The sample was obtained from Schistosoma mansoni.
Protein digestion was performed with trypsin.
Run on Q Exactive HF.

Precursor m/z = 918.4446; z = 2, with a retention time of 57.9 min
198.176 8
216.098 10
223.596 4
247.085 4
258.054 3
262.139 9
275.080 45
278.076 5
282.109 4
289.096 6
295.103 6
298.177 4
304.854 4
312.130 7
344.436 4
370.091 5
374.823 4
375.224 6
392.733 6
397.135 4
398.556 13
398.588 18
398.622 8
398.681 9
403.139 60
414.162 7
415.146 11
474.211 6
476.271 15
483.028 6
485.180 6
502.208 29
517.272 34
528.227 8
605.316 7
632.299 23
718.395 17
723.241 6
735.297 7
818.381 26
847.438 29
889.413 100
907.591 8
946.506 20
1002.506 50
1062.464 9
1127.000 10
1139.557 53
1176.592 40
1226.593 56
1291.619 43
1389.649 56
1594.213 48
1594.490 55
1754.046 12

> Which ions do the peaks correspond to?
262.139 is y2, 375.224 is y3, 476.271 is y4, 605.316 is y5, 718.395 is y6, 847.438 is y7, 946.506 is y8, 1176.592 is y10, 1291.619 is y11, 216.098 is b2, 414.162 is b4-H2O, 415.146 is b4-NH3, 528.227 is b5-NH3

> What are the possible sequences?
#1 QSTDLDTEVELETLDK, 0.90
Probably mixed in: NC[Carbamidomethyl]QVIAC[Carbamidomethyl]STDSQYSHLAWDNLDR, 3+, precursor 918.41. Ions: 275.080 is b2, 403.139 is b3, 502.208 is b4, 517.272 is y4, 632.299 is y5, 818.381 is y6, 889.413 is y7, 1139.557 is y9, 1226.593 is y10, 1389.649 is y11